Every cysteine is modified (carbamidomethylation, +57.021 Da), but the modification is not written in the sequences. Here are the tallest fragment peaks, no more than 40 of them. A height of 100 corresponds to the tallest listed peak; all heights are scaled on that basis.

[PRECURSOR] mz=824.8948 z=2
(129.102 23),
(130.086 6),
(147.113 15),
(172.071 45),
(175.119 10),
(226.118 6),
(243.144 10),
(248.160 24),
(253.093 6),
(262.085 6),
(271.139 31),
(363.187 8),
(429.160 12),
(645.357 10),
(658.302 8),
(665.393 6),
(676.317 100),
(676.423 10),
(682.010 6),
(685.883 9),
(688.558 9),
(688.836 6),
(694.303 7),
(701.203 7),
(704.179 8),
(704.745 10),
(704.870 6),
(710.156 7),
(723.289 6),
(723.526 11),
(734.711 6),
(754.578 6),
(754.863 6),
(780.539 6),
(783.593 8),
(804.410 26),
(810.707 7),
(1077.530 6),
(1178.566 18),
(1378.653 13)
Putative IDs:
1. GNVAETCIKPSEDTK (prob. 0.99)
Molecular formula: C67H113N19O27S
Monoisotopic mass: 1647.7774 Da
Bonds covered: 9 of 14
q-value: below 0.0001
Order not shown by the fragments: G1-N2, A4-E5, C7-I8, P10-E12
Identified fragments:
129.10  y1-H2O
130.09  y1-NH3
147.11  y1
172.07  b2
243.14  a3
248.16  y2
262.09  internal TC
271.14  b3
363.19  y3
429.16  internal PSED
658.30  y6-H2O
676.32  y6
804.41  y7
1077.53  y9
1178.57  y10
1378.65  y12

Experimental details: The sample was prepared from Schistosoma mansoni. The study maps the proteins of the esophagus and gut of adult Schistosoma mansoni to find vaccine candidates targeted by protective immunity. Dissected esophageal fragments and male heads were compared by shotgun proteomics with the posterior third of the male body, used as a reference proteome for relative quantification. Sample conditions: material: male posterior third (back end); time: adult, 45 days after mouse infection; sex: male. Proteins were digested with trypsin.